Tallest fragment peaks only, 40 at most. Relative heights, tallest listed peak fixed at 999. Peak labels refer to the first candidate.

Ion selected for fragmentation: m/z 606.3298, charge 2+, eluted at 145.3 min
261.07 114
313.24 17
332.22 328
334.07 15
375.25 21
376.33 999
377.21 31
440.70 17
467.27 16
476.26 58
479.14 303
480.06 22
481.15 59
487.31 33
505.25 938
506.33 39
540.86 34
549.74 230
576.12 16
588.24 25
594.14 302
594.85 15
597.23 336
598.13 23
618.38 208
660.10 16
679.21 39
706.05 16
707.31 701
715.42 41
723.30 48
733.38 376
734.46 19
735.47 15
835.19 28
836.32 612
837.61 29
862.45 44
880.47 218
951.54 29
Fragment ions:
ion	m/z
y1	376.33
y2	505.25
y3	618.38
y4	733.38
y5	880.47
y6	951.54
y6^2+	476.26
y7^2+	549.74
b2	261.07
b3	332.22
b4	479.14
b5	594.14
b6	707.31
b7	836.32
y2-H2O	487.31
y4-H2O	715.42
y5-H2O	862.45
y7-H2O^2+	540.86
a6	679.21
precursor-H2O^2+	597.23
y1 iso1	377.21
b4 iso1	480.06
y2 iso1	506.33
y4 iso1	734.46
Best match: [+42.0106]-AFAFDLEK[+229.1629]
Match confidence: 99%
Also possible: none
Mods: acetylation on the N-terminus and a TMT 6/10/11-plex tag on K8 | Elemental formula: C55[13C]4H87N10[15N]O16 | Calculated mass: 1210.6437 Da | Share of listed intensity explained: 94% | Backbone bonds with an ion: 7 of 7 | Observed mass: 1210.645 Da | Order not fixed by the main ion series: none

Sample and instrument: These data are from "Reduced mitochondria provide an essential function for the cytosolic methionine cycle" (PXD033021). The sample material stems from Paratrimastix pyriformis. Sample details: material: cells; tmt channels: differential centrifugation subcellular fractions (LOPIT). The protein sample was treated with trypsin for digestion. The spectra come from Orbitrap Fusion, and fragmentation was by CID. The fragment scans are low resolution (about ±0.5 m/z).